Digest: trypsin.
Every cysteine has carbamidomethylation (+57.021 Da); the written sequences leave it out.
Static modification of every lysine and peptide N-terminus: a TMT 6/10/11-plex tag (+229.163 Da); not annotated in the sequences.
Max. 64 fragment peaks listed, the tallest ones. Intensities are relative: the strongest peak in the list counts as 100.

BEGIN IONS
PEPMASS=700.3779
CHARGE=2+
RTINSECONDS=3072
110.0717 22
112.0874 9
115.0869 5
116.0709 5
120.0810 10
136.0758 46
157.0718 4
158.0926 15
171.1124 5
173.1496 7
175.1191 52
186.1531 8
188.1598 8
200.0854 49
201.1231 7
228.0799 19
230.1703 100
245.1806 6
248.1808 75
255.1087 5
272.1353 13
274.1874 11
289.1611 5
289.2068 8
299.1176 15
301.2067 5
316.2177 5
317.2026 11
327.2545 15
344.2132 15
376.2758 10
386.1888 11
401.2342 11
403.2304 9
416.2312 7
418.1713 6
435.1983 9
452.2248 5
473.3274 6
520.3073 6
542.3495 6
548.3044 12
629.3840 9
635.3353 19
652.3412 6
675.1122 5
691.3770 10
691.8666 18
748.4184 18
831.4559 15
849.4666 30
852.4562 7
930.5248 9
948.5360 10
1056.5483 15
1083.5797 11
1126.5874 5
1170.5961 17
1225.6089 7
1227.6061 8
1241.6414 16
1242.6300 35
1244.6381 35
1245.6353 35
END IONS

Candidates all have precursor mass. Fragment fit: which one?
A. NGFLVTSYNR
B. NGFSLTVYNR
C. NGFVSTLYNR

Selected: B, NGFSLTVYNR.

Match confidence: almost certain, 99%
Fragment matches: 230.17 is cleaved tag, 175.12 is y1, 136.08 is immonium Y, 849.47 is b6, 635.34 is b4, 748.42 is b5, 691.87 is precursor-NH3^2, 158.09 is y1-NH3, 344.21 is b1, 831.46 is b6-H2O, 1056.55 is y9, 272.14 is y2-NH3, 548.30 is b3, 401.23 is b2, 120.08 is immonium F, 691.38 is precursor-H2O^2, 948.54 is b7, 435.20 is y3-NH3, 930.52 is b7-H2O, 112.09 is immonium R-NH3, 852.46 is y7, 520.31 is a3, 652.34 is y5, 452.22 is y3, 316.22 is a1, 289.16 is y2